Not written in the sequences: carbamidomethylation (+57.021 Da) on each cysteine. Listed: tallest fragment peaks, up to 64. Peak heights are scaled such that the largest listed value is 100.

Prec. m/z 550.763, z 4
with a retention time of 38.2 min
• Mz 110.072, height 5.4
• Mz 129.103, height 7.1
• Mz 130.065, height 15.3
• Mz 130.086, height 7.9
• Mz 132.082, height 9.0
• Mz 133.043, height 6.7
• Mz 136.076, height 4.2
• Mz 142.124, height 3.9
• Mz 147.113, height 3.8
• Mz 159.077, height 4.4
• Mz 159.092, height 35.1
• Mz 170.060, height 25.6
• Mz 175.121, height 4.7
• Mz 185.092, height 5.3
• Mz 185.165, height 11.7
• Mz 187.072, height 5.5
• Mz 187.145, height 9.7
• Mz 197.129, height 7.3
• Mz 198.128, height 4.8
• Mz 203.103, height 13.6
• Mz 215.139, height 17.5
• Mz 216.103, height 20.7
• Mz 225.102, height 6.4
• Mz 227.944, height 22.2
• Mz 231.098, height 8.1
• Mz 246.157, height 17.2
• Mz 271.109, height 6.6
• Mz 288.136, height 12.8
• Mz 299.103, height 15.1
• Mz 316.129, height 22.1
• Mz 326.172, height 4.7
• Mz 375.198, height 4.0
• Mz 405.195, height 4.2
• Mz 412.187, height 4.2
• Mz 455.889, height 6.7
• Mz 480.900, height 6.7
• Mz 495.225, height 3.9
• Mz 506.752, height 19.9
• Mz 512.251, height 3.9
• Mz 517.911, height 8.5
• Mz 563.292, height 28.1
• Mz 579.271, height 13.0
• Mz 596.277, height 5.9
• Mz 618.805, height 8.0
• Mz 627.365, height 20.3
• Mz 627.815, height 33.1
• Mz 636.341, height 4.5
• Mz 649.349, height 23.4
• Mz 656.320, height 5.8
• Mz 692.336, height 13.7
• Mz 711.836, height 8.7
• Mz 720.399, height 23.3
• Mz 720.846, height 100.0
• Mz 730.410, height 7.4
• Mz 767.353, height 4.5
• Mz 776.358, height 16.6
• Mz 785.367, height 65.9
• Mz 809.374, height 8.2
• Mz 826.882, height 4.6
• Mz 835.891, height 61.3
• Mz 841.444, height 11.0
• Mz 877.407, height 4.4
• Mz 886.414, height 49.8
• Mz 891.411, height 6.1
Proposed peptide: WELTTEGEEIAREGSHEAR
Probability: 98%
Alternative assignments: n/a
Modified residues: none; Molecular formula: C92H142N28O35; Calculated mass: 2199.0192 Da; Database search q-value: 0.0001; Precursor neutral mass: 2199.023 Da; Order taken from the database: W1-E2, T5-E6, A11-H16
Fragment annotation: 110.072 = immonium H, 159.077 = int(EG-CO), 159.092 = immonium W, 175.121 = y1, 185.092 = int(TT-H2O), 187.072 = int(EG), 187.145 = int(LT-CO), 197.129 = int(LT-H2O), 203.103 = int(TT), 215.139 = int(LT), 231.098 = int(TE), 246.157 = y2, 288.136 = a2, 316.129 = b2, 375.198 = y3, 480.900 = y13+++, 506.752 = y9++, 563.292 = y10++, 618.805 = y11-H2O++, 627.815 = y11++, 692.336 = y12++, 711.836 = y13-H2O++, 720.846 = y13++, 767.353 = y7-H2O, 776.358 = y14-H2O++, 826.882 = y15-H2O++, 835.891 = y15++, 877.407 = y16-H2O++, 886.414 = y16++

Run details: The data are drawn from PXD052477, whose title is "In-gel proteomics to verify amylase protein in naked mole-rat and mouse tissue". The study covers Mus musculus and Heterocephalus glaber. Sample conditions: extract: in-gel tryptic digest. Digested with trypsin. Run on Orbitrap Exploris 480, fragmented with HCD.